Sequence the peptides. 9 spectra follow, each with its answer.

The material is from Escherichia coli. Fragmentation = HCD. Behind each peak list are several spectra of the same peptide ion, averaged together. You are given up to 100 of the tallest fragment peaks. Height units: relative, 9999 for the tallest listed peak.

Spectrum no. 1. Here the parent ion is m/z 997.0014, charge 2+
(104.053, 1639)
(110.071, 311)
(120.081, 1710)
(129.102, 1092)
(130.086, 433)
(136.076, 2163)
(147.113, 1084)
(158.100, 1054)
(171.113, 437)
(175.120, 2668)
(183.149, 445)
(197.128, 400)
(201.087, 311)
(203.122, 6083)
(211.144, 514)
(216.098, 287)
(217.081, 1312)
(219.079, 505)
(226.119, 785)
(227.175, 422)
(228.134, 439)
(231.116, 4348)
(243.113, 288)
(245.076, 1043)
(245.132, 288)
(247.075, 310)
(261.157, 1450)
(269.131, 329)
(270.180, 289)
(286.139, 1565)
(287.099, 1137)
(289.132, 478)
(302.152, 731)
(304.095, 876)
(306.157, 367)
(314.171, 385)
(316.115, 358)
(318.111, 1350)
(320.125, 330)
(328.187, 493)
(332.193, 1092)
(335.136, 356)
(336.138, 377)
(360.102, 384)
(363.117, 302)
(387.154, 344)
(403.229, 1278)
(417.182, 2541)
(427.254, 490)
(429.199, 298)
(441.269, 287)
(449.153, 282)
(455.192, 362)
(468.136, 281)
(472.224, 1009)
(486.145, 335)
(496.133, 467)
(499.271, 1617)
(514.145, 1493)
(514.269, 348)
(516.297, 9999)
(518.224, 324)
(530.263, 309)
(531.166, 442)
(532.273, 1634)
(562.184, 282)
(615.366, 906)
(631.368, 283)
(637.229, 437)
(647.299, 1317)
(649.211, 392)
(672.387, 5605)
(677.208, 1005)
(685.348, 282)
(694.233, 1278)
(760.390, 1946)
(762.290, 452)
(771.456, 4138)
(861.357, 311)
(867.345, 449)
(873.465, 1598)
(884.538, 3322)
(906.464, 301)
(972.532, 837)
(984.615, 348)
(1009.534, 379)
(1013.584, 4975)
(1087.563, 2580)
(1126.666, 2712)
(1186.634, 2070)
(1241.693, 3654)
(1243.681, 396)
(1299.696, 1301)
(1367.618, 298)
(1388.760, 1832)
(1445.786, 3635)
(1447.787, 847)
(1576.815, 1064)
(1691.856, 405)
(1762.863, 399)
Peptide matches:
  MVADMGFDIEIVGVPIMR (0.99)
Theoretical neutral mass: 1991.9883 Da; Bond coverage: 15 of 17
Fragment matches: y4 = 516.297, a2 = 203.122, y6 = 672.387, y9 = 1013.584, b2 = 231.116, y7 = 771.456, y11 = 1241.693, y13 = 1445.786, y8 = 884.538, y10 = 1126.666, y1 = 175.120, b4 = 417.182, y12 = 1388.760, imm. F = 120.081, imm. M = 104.053, y4-NH3 = 499.271, VAD internal = 286.139, ADM internal = 318.111, y14 = 1576.815, y5 = 615.366, DMG internal = 304.095, b3 = 302.152, PI internal = 211.144, DM-CO internal = 219.079, y2-NH3 = 289.132, b8 = 867.345, PI-CO internal = 183.149, VA internal = 171.113, y15 = 1691.856, VP internal = 197.128, MGF internal = 336.138, y2 = 306.157, GFD internal = 320.125, DM internal = 247.075, IVG internal = 270.180, IM internal = 245.132

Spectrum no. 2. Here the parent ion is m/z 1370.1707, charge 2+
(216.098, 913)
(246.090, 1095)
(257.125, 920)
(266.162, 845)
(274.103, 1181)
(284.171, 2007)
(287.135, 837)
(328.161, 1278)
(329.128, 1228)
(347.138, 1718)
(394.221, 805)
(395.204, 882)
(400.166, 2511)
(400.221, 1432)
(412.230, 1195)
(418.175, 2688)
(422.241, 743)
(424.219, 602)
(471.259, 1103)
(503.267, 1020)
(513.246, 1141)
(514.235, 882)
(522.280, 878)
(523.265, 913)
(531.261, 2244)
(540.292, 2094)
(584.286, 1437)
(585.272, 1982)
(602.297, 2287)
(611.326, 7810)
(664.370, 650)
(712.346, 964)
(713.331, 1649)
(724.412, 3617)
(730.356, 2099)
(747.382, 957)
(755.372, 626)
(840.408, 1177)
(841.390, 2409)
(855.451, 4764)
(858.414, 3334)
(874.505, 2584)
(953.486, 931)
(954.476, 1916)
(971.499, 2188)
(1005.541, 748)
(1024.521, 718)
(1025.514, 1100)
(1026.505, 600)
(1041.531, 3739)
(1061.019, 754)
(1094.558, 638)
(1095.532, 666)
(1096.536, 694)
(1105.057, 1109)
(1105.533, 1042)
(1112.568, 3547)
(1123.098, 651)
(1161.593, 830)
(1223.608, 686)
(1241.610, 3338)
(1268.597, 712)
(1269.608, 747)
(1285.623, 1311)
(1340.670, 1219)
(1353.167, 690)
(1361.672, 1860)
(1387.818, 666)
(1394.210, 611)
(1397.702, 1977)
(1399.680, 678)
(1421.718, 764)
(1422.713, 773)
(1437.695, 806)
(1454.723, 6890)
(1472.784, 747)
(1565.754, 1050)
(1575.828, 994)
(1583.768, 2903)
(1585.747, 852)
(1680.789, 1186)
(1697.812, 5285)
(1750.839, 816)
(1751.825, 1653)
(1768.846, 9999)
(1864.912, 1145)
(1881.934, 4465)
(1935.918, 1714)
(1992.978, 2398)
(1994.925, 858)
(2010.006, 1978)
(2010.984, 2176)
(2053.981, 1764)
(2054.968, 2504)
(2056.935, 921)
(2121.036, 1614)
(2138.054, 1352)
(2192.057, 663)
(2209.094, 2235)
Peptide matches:
  MNTALAQQIANEGGVEAWMIAQQHK (0.99)
Theoretical neutral mass: 2738.3269 Da; Bond coverage: 22 of 24
Fragment matches: y16 = 1768.846, y5 = 611.326, y13 = 1454.723, y15 = 1697.812, y7 = 855.451, y17 = 1881.934, y8 = 1041.531, y6 = 724.412, y9 = 1112.568, y10 = 1241.610, b8 = 858.414, y14 = 1583.768, b4 = 418.175, b4-H2O = 400.166, b8-NH3 = 841.390, y18-NH3 = 1992.978, b6 = 602.297, b5 = 531.261, y20 = 2209.094, b9 = 971.499, y18 isotope = 2010.984, b7 = 730.356, y4 = 540.292, y2 = 284.171, b6-NH3 = 585.272, y18 = 2010.006, y12 = 1397.702, b9-NH3 = 954.476, parent-NH3++ = 1361.672, b3 = 347.138, y16-NH3 = 1751.825, b7-NH3 = 713.331, y19-NH3 = 2121.036, b6-H2O = 584.286, NTAL internal = 400.221, y19 = 2138.054, b12 = 1285.623, AQQ internal = 328.161, b3-H2O = 329.128, y11 = 1340.670, y3 = 412.230, b17-H2O = 1680.789, b8-H2O = 840.408, y17-NH3 = 1864.912, b5-H2O = 513.246, y20++ = 1105.057, b10-NH3 = 1025.514, b2 = 246.090, y14-H2O = 1565.754, a5 = 503.267, b7-H2O = 712.346, b9-H2O = 953.486, QQ internal = 257.125, NT internal = 216.098, y4-NH3 = 523.265, y3-NH3 = 395.204, b5-NH3 = 514.235, y4-H2O = 522.280, y2-H2O = 266.162, NTA internal = 287.135, y21++ = 1161.593, y16-H2O = 1750.839, y13-NH3 = 1437.695, y3-H2O = 394.221, y19-NH3++ = 1061.019, b12-NH3 isotope = 1269.608, b10-H2O = 1024.521, b12-NH3 = 1268.597, y20-NH3++ = 1096.536, y10-H2O = 1223.608, b14 = 1399.680, y9-NH3 = 1095.532, y20-NH3 = 2192.057, b10-NH3 isotope = 1026.505

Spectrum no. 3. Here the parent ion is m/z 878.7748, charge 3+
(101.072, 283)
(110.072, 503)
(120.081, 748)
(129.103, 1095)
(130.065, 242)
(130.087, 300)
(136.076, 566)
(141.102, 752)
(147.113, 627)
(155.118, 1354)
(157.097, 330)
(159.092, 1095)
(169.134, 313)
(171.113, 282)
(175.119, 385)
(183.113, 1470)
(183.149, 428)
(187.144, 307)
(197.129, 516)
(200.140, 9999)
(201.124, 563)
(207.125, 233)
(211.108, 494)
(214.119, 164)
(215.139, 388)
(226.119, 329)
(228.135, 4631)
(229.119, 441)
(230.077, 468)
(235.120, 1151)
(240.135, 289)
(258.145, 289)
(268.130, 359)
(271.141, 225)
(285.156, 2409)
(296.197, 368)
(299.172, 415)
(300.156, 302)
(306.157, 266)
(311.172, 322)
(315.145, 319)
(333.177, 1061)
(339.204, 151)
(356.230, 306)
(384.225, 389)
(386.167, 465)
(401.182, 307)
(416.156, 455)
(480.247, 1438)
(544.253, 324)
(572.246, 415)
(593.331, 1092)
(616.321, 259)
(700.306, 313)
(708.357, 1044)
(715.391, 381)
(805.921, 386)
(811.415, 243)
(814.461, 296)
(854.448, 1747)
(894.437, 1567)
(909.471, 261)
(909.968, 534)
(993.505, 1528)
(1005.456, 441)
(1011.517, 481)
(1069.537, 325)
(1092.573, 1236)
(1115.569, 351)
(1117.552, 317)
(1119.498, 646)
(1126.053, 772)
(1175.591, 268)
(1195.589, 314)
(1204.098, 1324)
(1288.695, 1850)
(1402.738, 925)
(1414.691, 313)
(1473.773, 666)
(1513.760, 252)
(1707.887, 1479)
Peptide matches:
  NIGVNDWQPHANPVVVWDIFGEK (0.99)
Theoretical neutral mass: 2633.3027 Da; Bond coverage: 17 of 22
Fragment matches: a2 = 200.140, b2 = 228.135, b3 = 285.156, y11 = 1288.695, y15++ = 854.448, y7 = 894.437, y8 = 993.505, y15 = 1707.887, y4 = 480.247, y21++ = 1204.098, y9 = 1092.573, PH internal = 235.120, y1-H2O = 129.103, imm. W = 159.092, y5 = 593.331, y3 = 333.177, y6 = 708.357, y12 = 1402.738, y19++ = 1126.053, imm. F = 120.081, y13 = 1473.773, y1 = 147.113, DI-CO internal = 201.124, y16-NH3++ = 909.968, PV internal = 197.129, imm. H = 110.072, b2-NH3 = 211.108, y17++ = 1011.517, ND internal = 230.077, GVND internal = 386.167, NDW internal = 416.156, DI internal = 229.119, b4 = 384.225, y14++ = 805.921, PVV internal = 296.197, b3-NH3 = 268.130, GV internal = 157.097, QP internal = 226.119, b19-NH3++ = 1069.537, NPV internal = 311.172, WQ internal = 315.145, y21-NH3++ = 1195.589, PV-CO internal = 169.134, VWD internal = 401.182, a4 = 356.230, y1-NH3 = 130.087, y2-H2O = 258.145, imm. Q = 101.072, IG internal = 171.113, y20++ = 1175.591, PHA internal = 306.157, y16-H2O++ = 909.471, PHANPV internal = 616.321, PH-CO internal = 207.125, GVN internal = 271.141, VN internal = 214.119

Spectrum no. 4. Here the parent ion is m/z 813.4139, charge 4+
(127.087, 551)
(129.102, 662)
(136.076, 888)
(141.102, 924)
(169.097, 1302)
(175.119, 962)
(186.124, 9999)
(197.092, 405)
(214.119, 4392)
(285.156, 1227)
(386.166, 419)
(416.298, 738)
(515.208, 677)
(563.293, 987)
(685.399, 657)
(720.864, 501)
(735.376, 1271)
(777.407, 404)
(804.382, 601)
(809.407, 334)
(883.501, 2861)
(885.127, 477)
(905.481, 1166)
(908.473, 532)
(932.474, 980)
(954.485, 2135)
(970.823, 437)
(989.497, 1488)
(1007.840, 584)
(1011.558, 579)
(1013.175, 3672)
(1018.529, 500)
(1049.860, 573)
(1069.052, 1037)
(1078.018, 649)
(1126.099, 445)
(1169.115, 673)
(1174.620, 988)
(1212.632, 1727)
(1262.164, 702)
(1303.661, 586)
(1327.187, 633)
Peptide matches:
  NVAGDAAEVSSITKPGAEIHEYQPTPGDIKR (0.99)
Theoretical neutral mass: 3249.6266 Da; Bond coverage: 18 of 30
Fragment matches: a2 = 186.124, b2 = 214.119, y29+++ = 1013.175, y8 = 883.501, y17++ = 954.485, y22++ = 1212.632, y28+++ = 989.497, b3 = 285.156, y19++ = 1069.052, y10 = 1174.620, y1 = 175.119, imm. Y = 136.076, y3 = 416.298, y23++ = 1262.164, y21++ = 1169.115, y6 = 685.399, y11 = 1303.661, y9 = 1011.558, y25+++ = 908.473, b15++ = 720.864, y18++ = 1018.529, b2-NH3 = 197.092, y13++ = 777.407

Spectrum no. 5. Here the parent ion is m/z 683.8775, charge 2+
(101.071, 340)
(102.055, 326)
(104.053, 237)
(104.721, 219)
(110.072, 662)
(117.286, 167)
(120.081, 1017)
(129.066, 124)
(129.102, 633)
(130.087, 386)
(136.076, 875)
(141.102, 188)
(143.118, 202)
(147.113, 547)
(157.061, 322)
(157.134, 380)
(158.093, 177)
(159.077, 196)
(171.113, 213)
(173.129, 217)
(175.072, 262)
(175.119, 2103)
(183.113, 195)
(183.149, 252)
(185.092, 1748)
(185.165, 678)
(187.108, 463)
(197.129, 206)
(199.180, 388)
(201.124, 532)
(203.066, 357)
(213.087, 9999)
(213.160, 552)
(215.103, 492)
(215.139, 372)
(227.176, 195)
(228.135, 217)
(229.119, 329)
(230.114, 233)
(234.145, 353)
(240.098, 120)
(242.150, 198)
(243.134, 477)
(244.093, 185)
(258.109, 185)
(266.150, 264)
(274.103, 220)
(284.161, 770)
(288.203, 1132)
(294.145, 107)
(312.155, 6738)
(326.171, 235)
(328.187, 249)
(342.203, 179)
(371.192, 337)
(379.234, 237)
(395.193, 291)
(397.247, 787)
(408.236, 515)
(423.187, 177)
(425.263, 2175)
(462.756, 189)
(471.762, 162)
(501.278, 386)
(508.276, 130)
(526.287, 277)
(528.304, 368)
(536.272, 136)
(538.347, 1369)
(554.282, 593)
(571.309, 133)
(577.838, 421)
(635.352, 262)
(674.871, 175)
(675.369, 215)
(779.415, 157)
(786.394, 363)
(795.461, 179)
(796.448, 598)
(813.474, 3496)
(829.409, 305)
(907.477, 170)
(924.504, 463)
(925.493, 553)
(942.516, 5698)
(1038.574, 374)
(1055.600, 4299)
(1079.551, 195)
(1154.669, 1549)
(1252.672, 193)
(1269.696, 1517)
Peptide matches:
  PDVLEQFIHLR (0.99)
Theoretical neutral mass: 1365.7405 Da; Bond coverage: 9 of 10
Fragment matches: b2 = 213.087, b3 = 312.155, y8 = 1055.600, y6 = 813.474, y3 = 425.263, y1 = 175.119, a2 = 185.092, y9 = 1154.669, y10 = 1269.696, y4 = 538.347, y2 = 288.203, imm. F = 120.081, a3 = 284.161, VL-CO internal = 185.165, imm. H = 110.072, y6-NH3 = 796.448, b5 = 554.282, VL internal = 213.160, y3-NH3 = 408.236, DV internal = 215.103, LE internal = 243.134, DV-CO internal = 187.108, y9++ = 577.838, y8-NH3 = 1038.574, LE-CO internal = 215.139, y8++ = 528.304, imm. Q = 101.071, LEQ internal = 371.192, imm. E = 102.055, b7 = 829.409, a5 = 526.287, y10++ = 635.352, DVL internal = 328.187, EQ-CO internal = 230.114, parent-NH3++ = 675.369, b9 = 1079.551, y10-NH3 = 1252.672, y7-H2O++ = 462.756, EQ internal = 258.109, VLE internal = 342.203, y1-NH3 = 158.093, parent-H2O++ = 674.871, y7++ = 471.762, b5-H2O = 536.272, EQ-H2O internal = 240.098, b3-H2O = 294.145

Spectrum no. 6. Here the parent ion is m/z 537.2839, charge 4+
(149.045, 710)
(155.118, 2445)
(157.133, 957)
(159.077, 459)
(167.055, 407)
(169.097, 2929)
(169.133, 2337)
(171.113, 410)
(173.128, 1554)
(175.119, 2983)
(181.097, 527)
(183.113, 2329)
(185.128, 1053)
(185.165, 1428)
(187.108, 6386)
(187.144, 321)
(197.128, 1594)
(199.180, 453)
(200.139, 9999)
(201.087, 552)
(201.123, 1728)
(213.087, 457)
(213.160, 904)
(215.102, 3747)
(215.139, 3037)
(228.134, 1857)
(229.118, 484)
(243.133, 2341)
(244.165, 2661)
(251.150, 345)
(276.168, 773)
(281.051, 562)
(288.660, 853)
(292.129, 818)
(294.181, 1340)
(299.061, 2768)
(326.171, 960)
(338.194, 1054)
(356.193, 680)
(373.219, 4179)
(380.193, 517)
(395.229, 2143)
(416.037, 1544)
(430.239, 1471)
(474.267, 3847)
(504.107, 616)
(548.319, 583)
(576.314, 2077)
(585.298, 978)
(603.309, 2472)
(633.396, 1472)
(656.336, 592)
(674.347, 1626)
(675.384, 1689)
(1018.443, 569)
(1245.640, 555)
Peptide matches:
  NIPVELHVLLNDDAETPTR (0.90)
Theoretical neutral mass: 2145.1066 Da; Bond coverage: 8 of 18
Fragment matches: a2 = 200.139, y3 = 373.219, y4 = 474.267, y1 = 175.119, y5 = 603.309, PVELH internal = 576.314, b2 = 228.134, PVELHV internal = 675.384, y6 = 674.347, y5-H2O = 585.298, PVE internal = 326.171, y2 = 276.168, y3-NH3 = 356.193, y6-H2O = 656.336, y9 = 1018.443, ELH internal = 380.193

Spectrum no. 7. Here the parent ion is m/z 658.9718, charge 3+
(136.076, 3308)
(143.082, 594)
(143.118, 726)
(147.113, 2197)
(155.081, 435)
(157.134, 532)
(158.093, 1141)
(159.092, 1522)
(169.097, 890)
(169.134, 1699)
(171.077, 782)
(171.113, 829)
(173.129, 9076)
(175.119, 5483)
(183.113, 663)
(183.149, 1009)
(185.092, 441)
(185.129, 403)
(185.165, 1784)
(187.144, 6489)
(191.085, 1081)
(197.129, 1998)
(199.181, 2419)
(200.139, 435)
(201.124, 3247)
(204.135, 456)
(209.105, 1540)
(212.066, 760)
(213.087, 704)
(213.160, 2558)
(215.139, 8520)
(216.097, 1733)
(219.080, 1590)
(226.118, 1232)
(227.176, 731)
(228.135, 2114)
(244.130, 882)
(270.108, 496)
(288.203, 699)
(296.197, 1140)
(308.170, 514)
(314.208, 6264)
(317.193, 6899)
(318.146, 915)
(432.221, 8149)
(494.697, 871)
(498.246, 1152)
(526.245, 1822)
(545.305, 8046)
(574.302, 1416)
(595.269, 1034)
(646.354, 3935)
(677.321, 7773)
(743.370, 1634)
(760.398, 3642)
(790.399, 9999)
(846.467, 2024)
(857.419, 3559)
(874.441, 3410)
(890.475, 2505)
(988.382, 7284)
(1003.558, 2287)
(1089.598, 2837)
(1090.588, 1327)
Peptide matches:
  MSVAHSMEDINNTIDAAR (0.99)
Theoretical neutral mass: 1973.8935 Da; Bond coverage: 11 of 17
Fragment matches: y4 = 432.221, y5 = 545.305, b9 = 988.382, y3 = 317.193, y1 = 175.119, y6 = 646.354, y7 = 760.398, y8-NH3 = 857.419, y8 = 874.441, b5 = 526.245, y7-NH3 = 743.370, b2 = 219.080, a5 = 498.246, y1-NH3 = 158.093, a2 = 191.085, b6-H2O = 595.269, b3 = 318.146, b9++ = 494.697, VAH internal = 308.170

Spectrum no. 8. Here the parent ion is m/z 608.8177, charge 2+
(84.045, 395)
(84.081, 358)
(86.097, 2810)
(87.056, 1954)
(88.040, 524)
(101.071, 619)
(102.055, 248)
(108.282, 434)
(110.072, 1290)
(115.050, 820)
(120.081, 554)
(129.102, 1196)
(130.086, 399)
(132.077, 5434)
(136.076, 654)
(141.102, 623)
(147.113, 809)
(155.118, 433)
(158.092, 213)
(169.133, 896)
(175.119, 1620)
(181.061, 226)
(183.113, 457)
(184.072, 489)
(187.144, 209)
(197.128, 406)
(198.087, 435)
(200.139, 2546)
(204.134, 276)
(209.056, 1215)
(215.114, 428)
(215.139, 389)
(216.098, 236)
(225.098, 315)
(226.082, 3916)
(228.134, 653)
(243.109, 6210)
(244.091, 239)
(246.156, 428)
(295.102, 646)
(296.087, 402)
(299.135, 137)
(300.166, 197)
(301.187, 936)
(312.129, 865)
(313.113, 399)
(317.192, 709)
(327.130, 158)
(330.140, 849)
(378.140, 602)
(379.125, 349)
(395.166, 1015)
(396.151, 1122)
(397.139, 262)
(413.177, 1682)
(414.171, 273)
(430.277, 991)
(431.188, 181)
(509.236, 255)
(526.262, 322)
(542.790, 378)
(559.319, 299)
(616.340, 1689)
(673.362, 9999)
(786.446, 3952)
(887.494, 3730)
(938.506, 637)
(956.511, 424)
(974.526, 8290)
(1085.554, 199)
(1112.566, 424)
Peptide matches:
  NQSTIGGEIAAR (0.99)
Theoretical neutral mass: 1215.6208 Da; Bond coverage: 10 of 11
Fragment matches: y7 = 673.362, y10 = 974.526, b2 = 243.109, y8 = 786.446, b2-NH3 = 226.082, y9 = 887.494, imm. L/I = 86.097, a1 = 87.056, y6 = 616.340, b4-H2O = 413.177, y1 = 175.119, y4 = 430.277, b3-H2O = 312.129, b3 = 330.140, GG internal = 115.050, y3 = 317.192, IGG internal = 228.134, imm. Q = 101.071, QS-H2O internal = 198.087, a2 = 215.114, y2 = 246.156, y10-H2O = 956.511, TI-H2O internal = 197.128, b3-NH3 = 313.113, imm. E-H2O = 84.045, TI internal = 215.139, y11-H2O++ = 542.790, b5-H2O = 526.262, b2-H2O = 225.098, y5 = 559.319, imm. E = 102.055, GGE internal = 244.091, QS internal = 216.098, y1-NH3 = 158.092, TI-CO internal = 187.144, y11-NH3 = 1085.554, y3-NH3 = 300.166, b4 = 431.188

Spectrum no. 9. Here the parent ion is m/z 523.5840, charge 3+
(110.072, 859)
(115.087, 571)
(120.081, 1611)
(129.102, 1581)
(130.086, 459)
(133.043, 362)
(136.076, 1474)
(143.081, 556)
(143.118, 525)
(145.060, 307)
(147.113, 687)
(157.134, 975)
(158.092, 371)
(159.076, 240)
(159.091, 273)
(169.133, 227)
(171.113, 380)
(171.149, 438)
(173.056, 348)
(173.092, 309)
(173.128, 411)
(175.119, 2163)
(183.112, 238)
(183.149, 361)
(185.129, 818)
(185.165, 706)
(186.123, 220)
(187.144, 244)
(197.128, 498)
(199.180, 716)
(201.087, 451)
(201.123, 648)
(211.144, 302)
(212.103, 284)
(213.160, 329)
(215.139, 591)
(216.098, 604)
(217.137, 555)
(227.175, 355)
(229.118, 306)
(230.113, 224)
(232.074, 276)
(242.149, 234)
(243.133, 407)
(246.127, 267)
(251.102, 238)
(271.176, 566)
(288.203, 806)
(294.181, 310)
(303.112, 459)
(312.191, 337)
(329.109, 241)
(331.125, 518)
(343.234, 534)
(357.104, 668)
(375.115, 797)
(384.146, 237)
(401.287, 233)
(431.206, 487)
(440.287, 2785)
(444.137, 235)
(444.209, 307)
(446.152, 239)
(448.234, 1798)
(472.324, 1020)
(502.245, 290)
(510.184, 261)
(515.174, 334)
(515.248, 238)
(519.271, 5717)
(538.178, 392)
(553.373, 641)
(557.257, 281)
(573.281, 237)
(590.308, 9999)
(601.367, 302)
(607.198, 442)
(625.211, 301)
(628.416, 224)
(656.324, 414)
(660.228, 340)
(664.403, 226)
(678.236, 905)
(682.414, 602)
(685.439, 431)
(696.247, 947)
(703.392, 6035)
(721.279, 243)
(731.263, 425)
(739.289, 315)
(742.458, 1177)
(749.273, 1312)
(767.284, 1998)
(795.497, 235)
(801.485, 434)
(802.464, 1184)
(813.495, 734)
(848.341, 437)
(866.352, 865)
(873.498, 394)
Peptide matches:
  N[+0.9840]GSDYSAAVLAAC[+57.0215]LR (0.99)
Theoretical neutral mass: 1567.7301 Da; Bond coverage: 12 of 14
Fragment matches: y5 = 590.308, y6 = 703.392, y4 = 519.271, y1 = 175.119, b8 = 767.284, y3 = 448.234, imm. Y = 136.076, b8-H2O = 749.273, y7 = 802.464, LA-CO internal = 157.134, b7 = 696.247, b7-H2O = 678.236, b9 = 866.352, LA internal = 185.129, y2 = 288.203, b4 = 375.115, VL-CO internal = 185.165, b4-H2O = 357.104, AA-CO internal = 115.087, y2-NH3 = 271.176, AA internal = 143.081, AV-CO internal = 143.118, y3-NH3 = 431.206, AAC[+57.0215] internal = 303.112, b6-H2O = 607.198, b9-H2O = 848.341, y8 = 873.498, b5 = 538.178, AV internal = 171.113, y1-NH3 = 158.092, imm. C(cam) = 133.043, b2 = 173.056, VL internal = 213.160, a8 = 739.289, a2 = 145.060, b6 = 625.211, y4-NH3 = 502.245, SAA-H2O internal = 212.103, AC[+57.0215] internal = 232.074, a5 = 510.184, SA internal = 159.076, YS internal = 251.102, y5-NH3 = 573.281, AAV internal = 242.149, SAA internal = 230.113